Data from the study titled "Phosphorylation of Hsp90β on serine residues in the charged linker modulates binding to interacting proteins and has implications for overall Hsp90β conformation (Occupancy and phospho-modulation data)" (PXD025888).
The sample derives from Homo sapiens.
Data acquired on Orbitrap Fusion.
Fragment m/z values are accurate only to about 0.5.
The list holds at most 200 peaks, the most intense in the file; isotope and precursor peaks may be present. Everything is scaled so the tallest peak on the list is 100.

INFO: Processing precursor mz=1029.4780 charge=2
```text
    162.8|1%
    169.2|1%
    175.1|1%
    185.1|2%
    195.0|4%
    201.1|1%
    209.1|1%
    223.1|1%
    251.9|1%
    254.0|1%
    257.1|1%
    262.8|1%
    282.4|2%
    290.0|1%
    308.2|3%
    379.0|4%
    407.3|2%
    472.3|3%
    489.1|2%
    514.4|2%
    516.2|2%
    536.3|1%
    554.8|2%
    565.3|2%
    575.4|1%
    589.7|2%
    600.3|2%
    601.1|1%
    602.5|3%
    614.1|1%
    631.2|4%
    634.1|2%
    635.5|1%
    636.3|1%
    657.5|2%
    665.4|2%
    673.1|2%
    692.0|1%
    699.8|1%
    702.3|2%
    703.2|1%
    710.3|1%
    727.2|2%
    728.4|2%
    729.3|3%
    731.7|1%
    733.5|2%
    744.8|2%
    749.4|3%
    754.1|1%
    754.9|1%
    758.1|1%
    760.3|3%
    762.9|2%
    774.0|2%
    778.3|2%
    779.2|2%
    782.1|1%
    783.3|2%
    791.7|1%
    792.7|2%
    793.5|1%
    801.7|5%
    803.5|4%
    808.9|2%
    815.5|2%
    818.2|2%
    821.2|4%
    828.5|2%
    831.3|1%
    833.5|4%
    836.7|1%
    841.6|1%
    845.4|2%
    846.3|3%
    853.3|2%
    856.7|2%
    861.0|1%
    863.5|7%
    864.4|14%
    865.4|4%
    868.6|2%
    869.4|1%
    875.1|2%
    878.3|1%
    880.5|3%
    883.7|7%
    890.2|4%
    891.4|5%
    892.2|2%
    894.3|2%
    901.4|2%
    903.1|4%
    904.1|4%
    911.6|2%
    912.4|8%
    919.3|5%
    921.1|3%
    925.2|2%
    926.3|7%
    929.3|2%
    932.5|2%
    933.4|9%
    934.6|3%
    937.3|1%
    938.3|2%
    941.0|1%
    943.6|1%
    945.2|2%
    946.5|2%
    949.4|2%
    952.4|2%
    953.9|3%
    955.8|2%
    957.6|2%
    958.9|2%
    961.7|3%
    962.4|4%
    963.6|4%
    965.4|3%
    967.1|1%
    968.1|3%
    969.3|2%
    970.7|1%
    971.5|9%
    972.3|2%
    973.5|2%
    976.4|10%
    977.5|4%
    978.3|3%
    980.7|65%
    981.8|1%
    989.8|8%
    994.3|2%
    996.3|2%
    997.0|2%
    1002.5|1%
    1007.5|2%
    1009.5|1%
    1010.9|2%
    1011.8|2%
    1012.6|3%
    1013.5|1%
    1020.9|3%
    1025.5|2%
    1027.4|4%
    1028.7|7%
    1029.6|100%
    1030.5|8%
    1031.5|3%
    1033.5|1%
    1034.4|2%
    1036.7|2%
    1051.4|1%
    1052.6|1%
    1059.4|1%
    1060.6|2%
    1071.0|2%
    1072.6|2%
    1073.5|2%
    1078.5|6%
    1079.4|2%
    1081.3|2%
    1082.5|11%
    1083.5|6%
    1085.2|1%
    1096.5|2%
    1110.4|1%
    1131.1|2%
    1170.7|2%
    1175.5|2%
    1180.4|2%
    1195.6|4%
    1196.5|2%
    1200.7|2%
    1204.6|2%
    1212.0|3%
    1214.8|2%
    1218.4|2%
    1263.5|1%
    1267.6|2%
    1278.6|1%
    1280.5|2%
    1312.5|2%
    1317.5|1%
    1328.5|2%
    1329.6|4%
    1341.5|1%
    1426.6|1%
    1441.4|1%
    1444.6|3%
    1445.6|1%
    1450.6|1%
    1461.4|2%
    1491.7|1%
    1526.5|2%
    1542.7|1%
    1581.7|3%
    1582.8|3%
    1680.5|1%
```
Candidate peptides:
1. HGLAHDEMK[Label:13C(6)15N(2)]S[Phospho]PR[Label:13C(6)15N(4)]EPGYK[Label:13C(6)15N(2)] (confidence 99%)
Mods: a heavy SILAC label on K9, phosphorylation on S10, a heavy SILAC label on R12 and a heavy SILAC label on K17; Elemental formula: C66[13C]18H131N18[15N]8O29PS; Error: +0.7 ppm; Cleavages seen: 9 of 16; Protein match: Thyroid hormone receptor-associated protein 3 (THRAP3, Q9Y2W1); Precursor neutral mass: 2056.941 Da; Order taken from the database: H1-G2, H5-D6, P11-E13, P14-K17
Matched peaks: 980.7 -> parent-98(2+), 864.4 -> y(7), 933.4 -> y(8)-98, 912.4 -> y(16)-98(2+), 863.5 -> a(8), 883.7 -> y(15)-98(2+), 891.4 -> b(8), 195.0 -> b(2), 631.2 -> b(6), 865.4 -> y(7)+i, 379.0 -> b(4), 1329.6 -> y(11)-98, 1027.4 -> b(9), 1581.7 -> y(13)-98, 472.3 -> y(4), 1582.8 -> y(13)-98+i, 760.3 -> b(7), 308.2 -> b(3), 1444.6 -> y(12)-98, 892.2 -> b(8)+i, 1280.5 -> y(10)-18, 1200.7 -> y(10)-98, 1096.5 -> b(10)-98, 290.0 -> b(3)-18, 1445.6 -> y(12)-98+i